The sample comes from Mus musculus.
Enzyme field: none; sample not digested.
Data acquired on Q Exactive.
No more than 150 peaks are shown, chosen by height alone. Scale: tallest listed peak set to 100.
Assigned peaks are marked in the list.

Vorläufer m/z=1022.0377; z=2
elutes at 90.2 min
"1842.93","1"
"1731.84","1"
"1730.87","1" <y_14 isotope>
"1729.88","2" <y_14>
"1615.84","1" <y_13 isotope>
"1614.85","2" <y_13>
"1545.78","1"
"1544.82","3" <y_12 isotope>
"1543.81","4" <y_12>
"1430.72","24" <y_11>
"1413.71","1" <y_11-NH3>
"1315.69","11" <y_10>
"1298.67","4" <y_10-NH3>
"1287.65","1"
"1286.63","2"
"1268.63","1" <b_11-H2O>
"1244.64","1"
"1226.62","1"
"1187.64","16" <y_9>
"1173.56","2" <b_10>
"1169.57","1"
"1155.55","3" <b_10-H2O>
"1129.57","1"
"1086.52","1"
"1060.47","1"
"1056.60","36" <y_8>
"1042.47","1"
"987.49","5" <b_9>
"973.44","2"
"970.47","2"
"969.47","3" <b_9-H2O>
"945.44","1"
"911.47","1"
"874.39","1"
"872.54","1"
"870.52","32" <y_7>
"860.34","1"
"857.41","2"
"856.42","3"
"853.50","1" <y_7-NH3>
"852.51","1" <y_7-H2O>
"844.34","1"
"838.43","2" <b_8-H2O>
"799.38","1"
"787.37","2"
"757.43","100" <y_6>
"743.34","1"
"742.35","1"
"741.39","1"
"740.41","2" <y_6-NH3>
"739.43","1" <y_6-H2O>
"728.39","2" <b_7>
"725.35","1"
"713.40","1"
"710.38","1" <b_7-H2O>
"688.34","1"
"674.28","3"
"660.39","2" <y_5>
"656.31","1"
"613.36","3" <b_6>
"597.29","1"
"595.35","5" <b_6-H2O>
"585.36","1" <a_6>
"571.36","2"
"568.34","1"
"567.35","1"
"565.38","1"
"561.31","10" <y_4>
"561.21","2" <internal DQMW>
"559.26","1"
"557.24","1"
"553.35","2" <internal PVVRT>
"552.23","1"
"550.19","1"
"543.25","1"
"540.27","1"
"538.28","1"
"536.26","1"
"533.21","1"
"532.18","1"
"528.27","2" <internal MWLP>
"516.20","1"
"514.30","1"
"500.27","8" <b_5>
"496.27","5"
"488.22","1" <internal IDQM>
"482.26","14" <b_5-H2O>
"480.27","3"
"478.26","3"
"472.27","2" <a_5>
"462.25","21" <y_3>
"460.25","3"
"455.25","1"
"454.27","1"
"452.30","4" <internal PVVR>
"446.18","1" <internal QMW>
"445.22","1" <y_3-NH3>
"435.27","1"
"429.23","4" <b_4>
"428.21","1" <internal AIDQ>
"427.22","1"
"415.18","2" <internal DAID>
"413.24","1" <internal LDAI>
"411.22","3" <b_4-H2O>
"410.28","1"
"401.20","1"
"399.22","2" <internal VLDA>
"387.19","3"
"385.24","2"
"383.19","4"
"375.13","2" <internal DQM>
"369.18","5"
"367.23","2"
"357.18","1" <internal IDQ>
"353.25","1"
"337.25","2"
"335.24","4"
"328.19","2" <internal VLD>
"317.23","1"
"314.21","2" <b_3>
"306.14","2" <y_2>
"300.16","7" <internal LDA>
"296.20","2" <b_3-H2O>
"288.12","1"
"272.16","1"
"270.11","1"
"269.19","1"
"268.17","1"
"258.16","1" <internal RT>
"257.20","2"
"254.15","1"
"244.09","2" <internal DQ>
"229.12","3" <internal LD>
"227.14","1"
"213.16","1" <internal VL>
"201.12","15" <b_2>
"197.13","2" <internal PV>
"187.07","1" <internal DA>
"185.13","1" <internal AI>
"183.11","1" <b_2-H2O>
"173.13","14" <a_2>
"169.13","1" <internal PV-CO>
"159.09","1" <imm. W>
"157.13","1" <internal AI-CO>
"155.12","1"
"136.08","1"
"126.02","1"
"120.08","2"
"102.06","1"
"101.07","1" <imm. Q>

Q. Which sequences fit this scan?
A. TVLDAIDQMWLPVVRTW [99%]

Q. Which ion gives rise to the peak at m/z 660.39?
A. The peak at m/z 660.39 comes from y_5, that is, the last 5 residues (VVRTW), charge 1+.

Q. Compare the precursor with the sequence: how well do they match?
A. The error is -2.5 ppm relative to the theoretical m/z of 1022.0402.

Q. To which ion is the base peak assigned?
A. What appears at m/z 757.43 is y_6, namely the last 6 residues (PVVRTW), charge 1+.

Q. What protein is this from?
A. Phosphoglycerate mutase 1 (Pgam1, Q9DBJ1), residues 69 to 85.